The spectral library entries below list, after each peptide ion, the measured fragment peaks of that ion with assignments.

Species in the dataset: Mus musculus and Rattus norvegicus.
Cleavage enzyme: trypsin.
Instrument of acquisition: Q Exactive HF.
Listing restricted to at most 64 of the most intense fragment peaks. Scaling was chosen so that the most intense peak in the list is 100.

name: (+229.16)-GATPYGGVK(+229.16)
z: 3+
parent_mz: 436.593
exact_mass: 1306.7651
msms:
- [110.071, 3]
- [136.075, 5, "Y immonium"]
- [158.092, 1]
- [175.118, 3]
- [186.152, 1]
- [188.159, 4]
- [221.135, 1]
- [223.154, 1]
- [230.169, 29, "whole tag"]
- [233.127, 7]
- [238.173, 1, "y2²⁺"]
- [251.149, 3]
- [255.663, 2]
- [256.654, 1]
- [259.195, 4, "a1"]
- [264.669, 4]
- [269.661, 5]
- [278.666, 5]
- [287.190, 18, "b1"]
- [318.143, 1, "int PYG"]
- [330.232, 28, "a2"]
- [331.253, 1]
- [358.226, 43, "b2"]
- [374.711, 4]
- [375.270, 2]
- [376.273, 80, "y1"]
- [387.253, 4]
- [413.269, 2]
- [415.248, 19]
- [415.280, 1]
- [431.279, 23, "a3"]
- [441.263, 36, "b3-H2O"]
- [458.270, 6]
- [459.274, 100, "b3"]
- [475.341, 14, "y2"]
- [530.840, 1]
- [532.363, 18, "y3"]
- [538.319, 1, "b4-H2O"]
- [556.327, 1, "b4"]
- [574.849, 1]
- [575.851, 2]
- [588.382, 1]
- [589.384, 47, "y4"]
- [691.394, 7, "a5"]
- [719.389, 6, "b5"]
- [752.444, 7, "y5"]
- [776.409, 5, "b6"]
- [833.431, 14, "b7"]
Confidence: near certain

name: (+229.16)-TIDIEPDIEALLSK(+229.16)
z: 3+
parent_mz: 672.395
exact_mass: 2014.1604
msms:
- [120.080, 9]
- [136.075, 2]
- [155.081, 1]
- [157.133, 2, "int AL-CO"]
- [162.544, 1]
- [173.091, 3, "int EA-CO"]
- [173.148, 1]
- [175.118, 1]
- [176.159, 2]
- [185.091, 7, "int PD-CO"]
- [185.128, 1, "int AL"]
- [188.158, 6]
- [199.179, 1, "int LL-CO"]
- [201.086, 3, "int EA"]
- [201.122, 7, "int LS"]
- [209.091, 1]
- [213.086, 43, "int PD"]
- [215.137, 3, "int IE-CO"]
- [227.174, 2, "int LL"]
- [229.116, 2, "int ID"]
- [230.169, 32, "whole tag"]
- [243.132, 7, "int IE"]
- [248.179, 1]
- [280.163, 2]
- [287.190, 2]
- [296.158, 2, "int IEA-H2O"]
- [298.174, 9]
- [303.221, 2, "a1"]
- [310.172, 2]
- [314.169, 3, "int IEA"]
- [326.168, 11, "int PDI"]
- [331.215, 14, "b1"]
- [338.133, 3]
- [376.273, 47, "y1"]
- [433.295, 2]
- [444.299, 9, "b2"]
- [455.211, 25, "int DIEP"]
- [462.301, 2]
- [463.305, 74, "y2"]
- [507.270, 2]
- [513.322, 2]
- [526.248, 3, "int PDIEA"]
- [549.813, 2]
- [558.320, 2]
- [558.380, 2, "y3-H2O"]
- [559.326, 67, "b3"]
- [563.811, 9]
- [576.389, 49, "y3"]
- [628.331, 7]
- [647.387, 2]
- [689.471, 13, "y4"]
- [760.511, 10, "y5"]
- [773.454, 5, "a5"]
- [783.439, 3, "b5-H2O"]
- [800.448, 2]
- [801.451, 100, "b5"]
- [889.551, 3, "y6"]
- [995.517, 6, "b7-H2O"]
- [1013.530, 46, "b7"]
- [1126.618, 5, "b8"]
- [1255.657, 6, "b9"]
- [1326.692, 6, "b10"]
Confidence: very likely

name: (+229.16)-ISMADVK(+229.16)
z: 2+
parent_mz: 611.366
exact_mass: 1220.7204
msms:
- [110.071, 2]
- [119.049, 1]
- [120.080, 2]
- [136.075, 8]
- [143.080, 1]
- [173.127, 10]
- [173.149, 7]
- [175.118, 2]
- [175.156, 2]
- [176.159, 5]
- [186.152, 9]
- [188.159, 10]
- [191.084, 2]
- [199.106, 2]
- [210.006, 1]
- [219.078, 2]
- [227.101, 2]
- [229.165, 1]
- [230.169, 100, "whole tag"]
- [239.079, 1]
- [239.092, 2]
- [273.211, 10]
- [285.008, 2]
- [301.205, 13]
- [315.257, 16, "a1"]
- [315.272, 1]
- [329.236, 2]
- [343.252, 16, "b1"]
- [350.757, 2]
- [355.066, 3]
- [376.273, 18, "y1"]
- [400.273, 2]
- [400.595, 1]
- [430.283, 9, "b2"]
- [433.295, 3]
- [442.320, 2]
- [475.341, 21, "y2"]
- [507.403, 2]
- [561.323, 6, "b3"]
- [590.367, 3, "y3"]
- [602.359, 2, "precursor-H2O²⁺"]
- [602.863, 2, "precursor-H2O²⁺+i"]
- [632.359, 2, "b4"]
- [661.401, 4, "y4"]
- [695.373, 3]
- [747.385, 20, "b5"]
- [764.339, 2]
- [792.445, 3, "y5"]
- [815.900, 5]
- [824.414, 2]
- [846.453, 6, "b6"]
- [854.727, 2]
- [879.474, 15, "y6"]
- [921.468, 12]
- [1063.599, 7]
- [1064.607, 18]
- [1066.603, 7]
- [1067.615, 11]
Confidence: near certain